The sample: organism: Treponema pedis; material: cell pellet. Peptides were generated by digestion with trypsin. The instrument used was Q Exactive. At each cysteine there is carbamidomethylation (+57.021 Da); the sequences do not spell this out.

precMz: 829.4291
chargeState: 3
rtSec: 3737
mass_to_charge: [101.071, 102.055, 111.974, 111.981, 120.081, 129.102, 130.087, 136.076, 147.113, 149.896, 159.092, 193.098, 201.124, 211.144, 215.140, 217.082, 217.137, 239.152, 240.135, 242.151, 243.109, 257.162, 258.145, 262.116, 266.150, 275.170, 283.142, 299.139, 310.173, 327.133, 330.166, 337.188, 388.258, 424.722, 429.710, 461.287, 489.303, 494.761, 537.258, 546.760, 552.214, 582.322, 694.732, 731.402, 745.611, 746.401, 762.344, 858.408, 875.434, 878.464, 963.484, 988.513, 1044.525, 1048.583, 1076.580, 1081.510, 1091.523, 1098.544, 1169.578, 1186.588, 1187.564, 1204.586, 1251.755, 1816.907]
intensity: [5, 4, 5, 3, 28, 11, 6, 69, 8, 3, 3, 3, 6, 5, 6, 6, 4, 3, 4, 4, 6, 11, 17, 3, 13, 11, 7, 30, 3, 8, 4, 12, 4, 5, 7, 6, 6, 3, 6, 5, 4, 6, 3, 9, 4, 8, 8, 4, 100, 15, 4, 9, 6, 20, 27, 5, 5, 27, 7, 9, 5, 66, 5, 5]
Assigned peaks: 147.113 y1, 275.170 y2, 388.258 y3, 489.303 y4, 731.402 y6, 878.464 y7, 1098.544 y9, 1169.578 y10, 211.144 b2, 461.287 b4, 746.401 b7, 875.434 b8, 988.513 b9, 494.761 b9²⁺, 1204.586 b11, 129.102 y1-H2O, 130.087 y1-NH3, 257.162 y2-H2O, 258.145 y2-NH3, 1081.510 y9-NH3, 858.408 b8-NH3, 429.710 b8-NH3²⁺, 1186.588 b11-H2O, 1187.564 b11-NH3, 215.140 int(IT), 217.082 int(TD), 242.151 int(IQ), 243.109 int(NQ), 262.116 int(FN), 330.166 int(ITD), 101.071 Imm-Q, 102.055 Imm-E, 120.081 Imm-F, 136.076 Imm-Y
Assignment: LPLHGNNEITDLAGYFNQTIQK
P(correct): 0.99
Chemical formula: C111H172N30O35; Matched intensity: 69%; Cleavages seen: 14 of 21; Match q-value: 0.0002; From protein: Methyl-accepting chemotaxis protein (TPE_1979, S6A117); Neutral mass: 2485.265 Da